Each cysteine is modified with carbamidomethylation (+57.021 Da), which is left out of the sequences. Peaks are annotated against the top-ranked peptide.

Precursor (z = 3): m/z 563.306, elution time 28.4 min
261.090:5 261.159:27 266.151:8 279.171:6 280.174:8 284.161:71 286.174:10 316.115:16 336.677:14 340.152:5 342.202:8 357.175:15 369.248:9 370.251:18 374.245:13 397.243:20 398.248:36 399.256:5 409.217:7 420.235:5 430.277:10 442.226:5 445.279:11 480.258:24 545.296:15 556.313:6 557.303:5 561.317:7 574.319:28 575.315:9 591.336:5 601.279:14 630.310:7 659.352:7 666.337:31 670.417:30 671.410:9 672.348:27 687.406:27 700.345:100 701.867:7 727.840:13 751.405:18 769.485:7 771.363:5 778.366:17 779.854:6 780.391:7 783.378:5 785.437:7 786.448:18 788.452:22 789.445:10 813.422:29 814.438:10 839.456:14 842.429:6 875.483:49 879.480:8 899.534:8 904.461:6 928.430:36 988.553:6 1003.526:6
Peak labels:
* 261.090 = b2
* 266.151 = int PSV-18
* 284.161 = int PSV
* 397.243 = int PSVI
* 442.226 = b8-17^2
* 445.279 = y4
* 556.313 = y5-18
* 557.303 = parent-18^3
* 574.319 = y5
* 601.279 = b5
* 672.348 = a6
* 687.406 = y6
* 700.345 = b6
* 785.437 = a7
* 788.452 = y7
* 813.422 = b7
* 875.483 = y8
* 988.553 = y9
Best match: MERPSVISTLEQAVK
Confidence in the match: 99%
Alternatives: nothing close
Modifications: none; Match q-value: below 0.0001; Source protein: Isoprenyl transferase (uppS, Q1D999); Protein positions: 1-15; Taxon: Myxococcus xanthus; Order taken from the database: M1-E2, R3-S5, Q12-K15

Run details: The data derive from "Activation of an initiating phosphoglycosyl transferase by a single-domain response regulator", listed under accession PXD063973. Derived from Myxococcus xanthus DK 1622. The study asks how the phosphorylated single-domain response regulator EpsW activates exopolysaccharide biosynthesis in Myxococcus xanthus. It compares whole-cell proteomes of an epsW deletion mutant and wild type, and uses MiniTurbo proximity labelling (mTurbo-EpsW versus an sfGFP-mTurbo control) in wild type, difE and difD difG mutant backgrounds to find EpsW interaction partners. Sample conditions: strain: DK1622 background; material: cells. Proteins were cut into peptides with trypsin. Fragmentation by HCD; spectra measured on Orbitrap Exploris 480.